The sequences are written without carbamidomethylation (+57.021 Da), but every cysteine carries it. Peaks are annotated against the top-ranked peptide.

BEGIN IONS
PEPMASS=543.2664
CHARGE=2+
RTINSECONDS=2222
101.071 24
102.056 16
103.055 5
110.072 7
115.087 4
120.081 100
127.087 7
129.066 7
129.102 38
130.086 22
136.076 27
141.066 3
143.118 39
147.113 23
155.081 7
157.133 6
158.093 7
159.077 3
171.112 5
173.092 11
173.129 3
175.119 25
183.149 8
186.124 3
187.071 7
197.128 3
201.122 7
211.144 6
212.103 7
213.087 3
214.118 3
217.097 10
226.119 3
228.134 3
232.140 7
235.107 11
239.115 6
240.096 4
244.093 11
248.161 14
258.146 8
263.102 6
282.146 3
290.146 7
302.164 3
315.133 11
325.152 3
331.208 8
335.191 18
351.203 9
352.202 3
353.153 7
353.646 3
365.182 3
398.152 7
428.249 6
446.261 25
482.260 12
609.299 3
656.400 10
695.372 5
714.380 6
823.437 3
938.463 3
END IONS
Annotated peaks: F immonium 120.081, y_1-H2O 129.102, Q immonium 101.071, y_1 147.113, y_1-NH3 130.086, y_3 335.191, y_2 248.161, y_4 482.260, a_2 235.107, b_2 263.102, y_6 695.372, y_8 938.463, y_7 823.437
Candidate: FDQNVFSTK (prob. 99%)
Chemical formula: C49H72N12O16 | Precursor error: -0.6 ppm | Bond coverage: 7 of 8 | Protein match: Uncharacterized protein (PtRabX1, B7S3S7) | Protein positions: 40-48 | Species: Phaeodactylum tricornutum | Observed mass: 1084.518 Da | Residues the ladder does not order: N4-V5

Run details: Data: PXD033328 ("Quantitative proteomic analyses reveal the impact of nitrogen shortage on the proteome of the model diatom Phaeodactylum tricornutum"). This sample is of Phaeodactylum tricornutum origin. The sample: strain: Pt1 CCMP2561; material: cells; time: 7 days. Proteolysis: trypsin. Note that the data were acquired on Q Exactive HF with HCD fragmentation.